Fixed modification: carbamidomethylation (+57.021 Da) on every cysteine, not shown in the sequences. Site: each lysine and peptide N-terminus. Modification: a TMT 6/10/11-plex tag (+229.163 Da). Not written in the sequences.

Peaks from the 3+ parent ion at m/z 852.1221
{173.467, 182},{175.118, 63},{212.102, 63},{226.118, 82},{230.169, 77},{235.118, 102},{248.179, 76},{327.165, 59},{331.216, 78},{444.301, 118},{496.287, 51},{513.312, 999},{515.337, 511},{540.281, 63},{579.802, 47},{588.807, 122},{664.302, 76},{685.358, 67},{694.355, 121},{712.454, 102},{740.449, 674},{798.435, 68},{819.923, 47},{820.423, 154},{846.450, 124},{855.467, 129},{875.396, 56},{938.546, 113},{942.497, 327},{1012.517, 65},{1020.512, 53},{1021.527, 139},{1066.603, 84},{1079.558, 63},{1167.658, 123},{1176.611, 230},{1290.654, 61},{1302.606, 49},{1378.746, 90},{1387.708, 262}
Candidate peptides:
- TLAPQPTQTPNPHSGIGDPLQR | 99%
Mods: only the fixed ones; Chemical formula: C108[13C]4H181N32[15N]O35; Calculated mass: 2553.3502 Da; Matched intensity: 88%; Bonds covered: 15 of 21; Taxon: Chaetomium thermophilum; Observed mass: 2553.344 Da; Residues whose order the peaks leave open: P4-Q5, P6-T7, G15-I16, G17-D18, P19-Q21
Ions assigned:
513.312: y4
740.449: b5
515.337: b3
942.497: y9
1387.708: y13
1176.611: y11
1021.527: b18^2+
855.467: y8
846.450: parent-NH3^3+
1167.658: b9
588.807: y11^2+
694.355: y13^2+
444.301: b2
938.546: b7
712.454: a5
235.118: PH internal
1378.746: b11
1066.603: b8
226.118: PQ internal
331.216: b1
230.169: cleaved tag
685.358: y6
1012.517: b18-H2O^2+
540.281: y10^2+
175.118: y1
212.102: PN internal
1079.558: y10
1290.654: y12
327.165: QPT internal
1020.512: y19^2+
496.287: y4-NH3
579.802: y11-H2O^2+

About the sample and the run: Taxon: Thermochaetoides thermophila. Recorded for this sample: strain: CGMCC 3.17990; material: mycelium; medium: CCM medium; time: 3 days growth; temperature: 30, 50 and 55 °C mixed in one TMT set; fraction: 9. Proteins were cut into peptides with trypsin. How were the spectra acquired? On Q Exactive Plus, using HCD.